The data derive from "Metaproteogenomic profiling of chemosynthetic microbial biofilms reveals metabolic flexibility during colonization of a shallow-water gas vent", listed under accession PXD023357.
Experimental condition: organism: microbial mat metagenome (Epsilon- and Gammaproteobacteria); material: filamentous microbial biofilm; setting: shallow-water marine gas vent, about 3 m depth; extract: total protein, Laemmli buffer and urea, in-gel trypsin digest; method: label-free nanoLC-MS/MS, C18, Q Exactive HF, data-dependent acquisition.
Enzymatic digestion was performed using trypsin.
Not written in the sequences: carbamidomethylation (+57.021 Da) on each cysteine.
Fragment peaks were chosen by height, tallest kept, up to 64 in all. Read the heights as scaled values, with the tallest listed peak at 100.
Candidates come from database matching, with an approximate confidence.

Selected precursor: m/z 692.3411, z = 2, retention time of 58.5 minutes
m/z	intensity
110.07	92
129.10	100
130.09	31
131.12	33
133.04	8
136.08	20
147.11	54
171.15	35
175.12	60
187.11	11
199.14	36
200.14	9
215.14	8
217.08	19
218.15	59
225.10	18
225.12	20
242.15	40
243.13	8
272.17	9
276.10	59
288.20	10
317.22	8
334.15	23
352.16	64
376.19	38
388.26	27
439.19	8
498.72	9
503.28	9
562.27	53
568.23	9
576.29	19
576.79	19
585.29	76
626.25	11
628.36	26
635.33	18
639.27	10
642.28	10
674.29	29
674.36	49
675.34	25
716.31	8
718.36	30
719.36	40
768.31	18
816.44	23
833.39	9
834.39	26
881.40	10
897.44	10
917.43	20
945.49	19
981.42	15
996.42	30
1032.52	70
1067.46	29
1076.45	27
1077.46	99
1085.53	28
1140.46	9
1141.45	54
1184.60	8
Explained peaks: 147.11 y1 +K | 218.15 y2 +A | 317.22 y3 +V | 388.26 y4 +A | 503.28 y5 +D | 816.44 y8 +AEL | 945.49 y9 +E | 1032.52 y10 +S | 585.29 y11^2+ +H | 352.16 b3 +DVH | 439.19 b4 +S | 568.23 b5 +E | 639.27 b6 +A | 768.31 b7 +E | 881.40 b8 +L | 996.42 b9 +D | 498.72 b9^2+ | 1067.46 b10 +A | 129.10 y1-18 | 130.09 y1-17 | 200.14 y2-18 | 576.29 y11-18^2+ | 334.15 b3-18 | 187.11 a2 | 242.15 internal AVA | 110.07 immonium H | 576.79 y11-18^2+ iso1
Peptide: DVHSEAELDAVAK
Estimated confidence: secure
PTMs: none
Calculated mass: 1382.6678 Da
Bonds covered: 11 of 12
Observed mass: 1382.668 Da
Residues whose order the peaks leave open: D1-V2